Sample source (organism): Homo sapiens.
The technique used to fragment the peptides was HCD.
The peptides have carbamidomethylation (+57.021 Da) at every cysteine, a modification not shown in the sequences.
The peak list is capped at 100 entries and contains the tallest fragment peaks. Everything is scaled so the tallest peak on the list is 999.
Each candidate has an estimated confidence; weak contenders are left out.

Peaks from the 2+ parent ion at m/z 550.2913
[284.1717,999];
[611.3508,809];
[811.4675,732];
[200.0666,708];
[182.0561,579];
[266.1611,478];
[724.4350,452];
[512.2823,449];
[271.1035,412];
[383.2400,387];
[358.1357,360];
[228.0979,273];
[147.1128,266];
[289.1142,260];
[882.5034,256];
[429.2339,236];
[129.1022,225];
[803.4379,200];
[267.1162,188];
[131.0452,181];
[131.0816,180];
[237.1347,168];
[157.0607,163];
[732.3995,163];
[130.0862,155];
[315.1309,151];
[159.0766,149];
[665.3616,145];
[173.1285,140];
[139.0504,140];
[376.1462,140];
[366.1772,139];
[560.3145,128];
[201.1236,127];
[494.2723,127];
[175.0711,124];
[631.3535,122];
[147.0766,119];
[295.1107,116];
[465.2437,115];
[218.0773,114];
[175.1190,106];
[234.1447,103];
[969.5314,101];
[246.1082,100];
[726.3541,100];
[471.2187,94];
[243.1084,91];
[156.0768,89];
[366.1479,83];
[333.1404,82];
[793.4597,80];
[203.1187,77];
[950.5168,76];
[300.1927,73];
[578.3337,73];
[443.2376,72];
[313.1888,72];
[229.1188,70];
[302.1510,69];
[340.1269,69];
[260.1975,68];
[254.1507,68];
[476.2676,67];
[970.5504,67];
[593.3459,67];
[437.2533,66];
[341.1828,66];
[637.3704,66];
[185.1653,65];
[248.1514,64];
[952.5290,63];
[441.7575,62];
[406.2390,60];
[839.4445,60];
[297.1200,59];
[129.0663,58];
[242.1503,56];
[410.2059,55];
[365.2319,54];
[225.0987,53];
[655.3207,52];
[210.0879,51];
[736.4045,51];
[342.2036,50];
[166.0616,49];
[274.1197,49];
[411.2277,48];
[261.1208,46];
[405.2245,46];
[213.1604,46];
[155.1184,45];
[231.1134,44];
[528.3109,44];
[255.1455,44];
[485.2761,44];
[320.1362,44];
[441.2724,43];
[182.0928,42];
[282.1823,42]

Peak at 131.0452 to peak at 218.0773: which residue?
Spacing 87.0321 -> serine (S), residue mass 87.0320.

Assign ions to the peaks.
y1 +K 147.1128 | y2 +H 284.1717 | y3 +V 383.2400 | y4 +E 512.2823 | y5 +V 611.3508 | y6 +L 724.4350 | y7 +S 811.4675 | y7++ 406.2390 | y8 +A 882.5034 | y8++ 441.7575 | y9 +S 969.5314 | y9++ 485.2761 | b1 +(carb)-S 131.0452 | b2 +S 218.0773 | b3 +A 289.1142 | b4 +S 376.1462 | y1-H2O 129.1022 | y1-NH3 130.0862 | y2-H2O 266.1611 | y3-H2O 365.2319 | y4-H2O 494.2723 | y5-H2O 593.3459 | y7-H2O 793.4597 | y9-H2O++ 476.2676 | b2-H2O 200.0666 | b3-H2O 271.1035 | b4-H2O 358.1357 | b5-H2O 471.2187 | a3 261.1208 | internal SA-CO 131.0816 | internal SA 159.0766 | internal SL-CO 173.1285 | internal LV-CO 185.1653 | internal SL 201.1236 | internal LV 213.1604 | internal SAS-H2O 228.0979 | internal VE 229.1188 | internal VH 237.1347 | internal SAS 246.1082 | internal SLV-H2O 282.1823 | internal SLV 300.1927 | internal LVE 342.2036 | internal EVH 366.1772 | internal SLVE 429.2339 | internal LVEV 441.2724 | internal VEVH 465.2437

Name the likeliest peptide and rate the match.
(carb)-SSASLVEVHK
Confidence: 99%

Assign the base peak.
m/z 284.1717: y2, the last 2 residues (HK), charge 1+.